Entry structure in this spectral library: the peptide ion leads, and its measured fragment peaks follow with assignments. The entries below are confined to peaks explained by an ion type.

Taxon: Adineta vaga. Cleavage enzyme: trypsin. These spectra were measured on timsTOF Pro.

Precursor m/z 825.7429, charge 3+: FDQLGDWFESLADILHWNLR
263.099	223	b2
359.136	143	internal-GDW
391.166	815	b3
588.327	211	y4
658.296	143	b6-H2O
669.375	152	y11++
676.281	233	b6
725.388	195	y5
733.896	322	y12++
807.432	289	y13++
838.470	460	y6
900.462	379	y14++
986.493	999	y16++
1028.497	151	b17-H2O++
1043.032	443	y17++
1337.745	120	y11
ID confidence: 99%